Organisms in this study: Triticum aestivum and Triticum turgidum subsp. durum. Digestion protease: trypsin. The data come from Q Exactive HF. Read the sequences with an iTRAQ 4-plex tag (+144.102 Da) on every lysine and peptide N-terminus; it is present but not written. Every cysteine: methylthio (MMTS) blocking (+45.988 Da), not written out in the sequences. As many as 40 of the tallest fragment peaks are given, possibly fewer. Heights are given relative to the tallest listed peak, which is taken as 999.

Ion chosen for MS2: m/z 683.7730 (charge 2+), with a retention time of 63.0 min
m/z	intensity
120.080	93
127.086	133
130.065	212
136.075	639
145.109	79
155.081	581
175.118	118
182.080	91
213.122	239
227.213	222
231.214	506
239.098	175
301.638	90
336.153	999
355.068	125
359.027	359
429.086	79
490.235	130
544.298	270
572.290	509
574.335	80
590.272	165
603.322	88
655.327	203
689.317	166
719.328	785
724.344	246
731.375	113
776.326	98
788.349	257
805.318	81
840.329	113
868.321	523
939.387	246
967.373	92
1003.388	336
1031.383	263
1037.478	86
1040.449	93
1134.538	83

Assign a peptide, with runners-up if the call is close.
SGPWM[Oxidation]CYPGY
Confidence in the match: 0.99

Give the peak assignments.
136.075 [imm(Y)], 145.109 [intact tag], 182.080 [y(1)], 239.098 [y(2)], 336.153 [y(3)], 544.298 [a(4)], 572.290 [b(4)], 655.327 [b(5)-CH4SO], 719.328 [b(5)], 840.329 [a(6)], 868.321 [b(6)], 1003.388 [a(7)], 1031.383 [b(7)]

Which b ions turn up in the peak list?
b4, b5, b6 and b7.

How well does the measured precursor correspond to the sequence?
That is an error of 0.0 ppm, since the calculated m/z is 683.7730.

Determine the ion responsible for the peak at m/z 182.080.
The identity of the m/z 182.080 peak is y(1): the last residue (Y), charge 1+.

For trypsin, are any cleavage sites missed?
None.